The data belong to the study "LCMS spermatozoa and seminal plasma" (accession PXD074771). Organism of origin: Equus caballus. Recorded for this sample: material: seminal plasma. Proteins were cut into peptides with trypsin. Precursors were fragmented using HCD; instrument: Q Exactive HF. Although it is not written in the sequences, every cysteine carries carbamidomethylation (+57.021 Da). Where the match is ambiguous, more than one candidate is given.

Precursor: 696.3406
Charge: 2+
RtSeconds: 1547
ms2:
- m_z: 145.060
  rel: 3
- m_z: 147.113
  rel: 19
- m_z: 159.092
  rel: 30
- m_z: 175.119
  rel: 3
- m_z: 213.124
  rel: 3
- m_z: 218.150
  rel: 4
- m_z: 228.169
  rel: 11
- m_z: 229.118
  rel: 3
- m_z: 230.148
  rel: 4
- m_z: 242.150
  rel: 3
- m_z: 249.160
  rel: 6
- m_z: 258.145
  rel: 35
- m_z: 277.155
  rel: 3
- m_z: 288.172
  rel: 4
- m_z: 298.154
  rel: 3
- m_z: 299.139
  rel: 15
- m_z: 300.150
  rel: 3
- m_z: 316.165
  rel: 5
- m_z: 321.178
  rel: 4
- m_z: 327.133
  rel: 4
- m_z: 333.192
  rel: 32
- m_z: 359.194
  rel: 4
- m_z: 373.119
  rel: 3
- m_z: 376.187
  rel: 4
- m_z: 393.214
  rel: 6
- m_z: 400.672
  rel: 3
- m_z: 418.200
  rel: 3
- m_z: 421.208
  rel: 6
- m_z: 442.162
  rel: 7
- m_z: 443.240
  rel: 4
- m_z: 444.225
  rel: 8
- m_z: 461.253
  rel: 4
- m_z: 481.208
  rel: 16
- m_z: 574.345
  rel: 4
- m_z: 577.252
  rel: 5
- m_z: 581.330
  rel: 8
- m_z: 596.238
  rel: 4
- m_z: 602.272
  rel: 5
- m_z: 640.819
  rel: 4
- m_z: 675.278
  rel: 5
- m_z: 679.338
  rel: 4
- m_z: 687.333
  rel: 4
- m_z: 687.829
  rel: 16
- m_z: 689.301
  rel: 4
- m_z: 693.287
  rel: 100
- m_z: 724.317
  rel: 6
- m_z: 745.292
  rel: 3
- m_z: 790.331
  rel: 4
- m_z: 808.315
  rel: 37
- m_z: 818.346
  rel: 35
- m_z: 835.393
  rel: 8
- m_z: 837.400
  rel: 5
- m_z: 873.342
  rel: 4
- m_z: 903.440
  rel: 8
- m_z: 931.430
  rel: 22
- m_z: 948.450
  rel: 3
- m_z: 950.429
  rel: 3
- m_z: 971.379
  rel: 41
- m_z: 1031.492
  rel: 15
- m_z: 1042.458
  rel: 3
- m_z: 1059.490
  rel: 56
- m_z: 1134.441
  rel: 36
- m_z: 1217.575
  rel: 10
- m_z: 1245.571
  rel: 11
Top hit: REAGGMSELQWK
Est. probability: 99%
Mods: none; Elemental formula: C59H94N18O19S; Bond coverage: 6 of 11; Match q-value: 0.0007; Species: Equus caballus; Measured neutral mass: 1390.667 Da; Stretches of unproven order: R1-M6
Peak assignments: 147.113 is y1, 159.092 is imm(W), 316.165 is y2-NH3, 333.192 is y2, 400.672 is b8-H2O²⁺, 443.240 is y3-H2O, 444.225 is y3-NH3, 461.253 is y3, 602.272 is b6, 687.333 is p-H2O²⁺, 687.829 is p-NH3²⁺, 689.301 is b7, 818.346 is b8, 903.440 is y7-H2O, 931.430 is b9, 1031.492 is a10, 1042.458 is b10-NH3, 1059.490 is b10, 1217.575 is a11, 1245.571 is b11